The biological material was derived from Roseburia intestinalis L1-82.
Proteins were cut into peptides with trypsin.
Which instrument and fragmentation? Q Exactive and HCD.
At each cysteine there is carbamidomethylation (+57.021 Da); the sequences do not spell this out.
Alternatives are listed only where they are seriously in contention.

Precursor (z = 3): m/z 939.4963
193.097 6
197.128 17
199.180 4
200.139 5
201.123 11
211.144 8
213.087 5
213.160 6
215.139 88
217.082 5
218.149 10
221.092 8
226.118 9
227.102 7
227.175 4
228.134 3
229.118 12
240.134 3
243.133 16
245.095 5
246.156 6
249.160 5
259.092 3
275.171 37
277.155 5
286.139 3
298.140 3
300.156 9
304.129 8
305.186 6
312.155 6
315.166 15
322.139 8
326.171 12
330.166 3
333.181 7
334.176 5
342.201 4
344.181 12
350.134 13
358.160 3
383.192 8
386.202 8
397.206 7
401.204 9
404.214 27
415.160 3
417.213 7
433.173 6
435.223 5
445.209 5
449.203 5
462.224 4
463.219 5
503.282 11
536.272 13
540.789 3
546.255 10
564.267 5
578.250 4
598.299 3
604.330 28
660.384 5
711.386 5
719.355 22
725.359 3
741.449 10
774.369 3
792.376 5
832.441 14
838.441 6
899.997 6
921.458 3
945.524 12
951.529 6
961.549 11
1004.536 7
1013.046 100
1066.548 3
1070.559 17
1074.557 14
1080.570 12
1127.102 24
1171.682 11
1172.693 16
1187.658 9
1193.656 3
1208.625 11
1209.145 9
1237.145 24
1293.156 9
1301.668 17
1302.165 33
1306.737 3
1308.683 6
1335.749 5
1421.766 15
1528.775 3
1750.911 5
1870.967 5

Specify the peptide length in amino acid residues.
25 residues in total.

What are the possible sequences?
TLEGYLDPEVERNLLEIIDTVEGAK
Match confidence: 99%

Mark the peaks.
{"int(GY-CO)": 193.097, "b2-H2O": 197.128, "int(LL-CO)": 199.180, "y2-H2O": 200.139, "y2-NH3": 201.123, "int(DP)": 213.087, "b2": 215.139, "int(DT)": 217.082, "y2": 218.149, "int(GY)": 221.092, "int(PE)": 227.102, "int(LL)": 227.175, "int(NL)": 228.134, "int(LD)": 229.118, "int(LE)": 243.133, "int(YL-CO)": 249.160, "y3": 275.171, "int(YL)": 277.155, "int(VEG)": 286.139, "int(LEG)": 300.156, "int(IDT-H2O)": 312.155, "b3-H2O": 326.171, "int(IDT)": 330.166, "int(GYL)": 334.176, "int(IID)": 342.201, "b3": 344.181, "int(EGY)": 350.134, "int(EVE)": 358.160, "b4-H2O": 383.192, "y4-H2O": 386.202, "b4": 401.204, "y4": 404.214, "int(GYLD)": 449.203, "int(LEGY)": 463.219, "y5": 503.282, "a5": 536.272, "b5-H2O": 546.255, "b5": 564.267, "y6": 604.330, "y7": 719.355, "int(PEVERN)": 725.359, "b7-H2O": 774.369, "b7": 792.376, "y8": 832.441, "y16++": 899.997, "y9": 945.524, "y18-NH3++": 1004.536, "y18++": 1013.046, "y19++": 1070.559, "y10": 1074.557, "y20++": 1127.102, "y11": 1187.658, "y21++": 1208.625, "y22++": 1237.145, "y23-NH3++": 1293.156, "y23++": 1301.668, "y23++ isotope": 1302.165}

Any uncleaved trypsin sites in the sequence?
The number of missed sites is 1: after R12.

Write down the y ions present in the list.
y2, y3, y4, y5, y6, y7, y8, y9, y10, y11, y16, y18, y19, y20, y21, y22 and y23.

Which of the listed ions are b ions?
b2, b3, b4, b5 and b7.

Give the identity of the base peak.
That's y18++ at m/z 1013.046, in other words the last 18 residues (PEVERNLLEIIDTVEGAK), charge 2+.